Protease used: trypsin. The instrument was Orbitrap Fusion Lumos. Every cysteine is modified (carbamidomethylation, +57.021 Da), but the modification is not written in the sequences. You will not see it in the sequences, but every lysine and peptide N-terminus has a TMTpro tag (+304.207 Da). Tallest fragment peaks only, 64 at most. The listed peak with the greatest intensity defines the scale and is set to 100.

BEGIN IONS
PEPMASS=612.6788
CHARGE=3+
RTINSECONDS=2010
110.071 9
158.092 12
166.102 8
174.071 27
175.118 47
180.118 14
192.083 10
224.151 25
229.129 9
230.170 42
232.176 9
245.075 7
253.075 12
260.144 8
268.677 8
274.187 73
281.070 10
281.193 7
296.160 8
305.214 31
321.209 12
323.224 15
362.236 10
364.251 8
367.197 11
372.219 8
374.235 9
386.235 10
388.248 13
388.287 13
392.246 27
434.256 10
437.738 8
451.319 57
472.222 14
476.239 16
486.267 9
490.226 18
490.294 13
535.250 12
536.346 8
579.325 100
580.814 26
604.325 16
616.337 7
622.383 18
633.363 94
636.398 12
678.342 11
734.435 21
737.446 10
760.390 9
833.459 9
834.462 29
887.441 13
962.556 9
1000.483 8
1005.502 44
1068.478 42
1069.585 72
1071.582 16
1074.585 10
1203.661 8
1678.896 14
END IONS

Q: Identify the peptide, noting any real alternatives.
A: RGN[+0.9840]SGPPGATGQK, very strong

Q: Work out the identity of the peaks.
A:
451.319: y1
636.398: y3
737.446: y4
962.556: y7
1203.661: y10
633.363: b3
437.738: b6++
486.267: b7++
616.337: b3-NH3
760.390: b5-NH3
305.214: whole tag

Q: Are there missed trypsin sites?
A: No cut occurred after R1, so the count is 1.

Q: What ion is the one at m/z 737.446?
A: The signal at m/z 737.446 corresponds to y4, namely the last 4 residues (TGQK), charge 1+.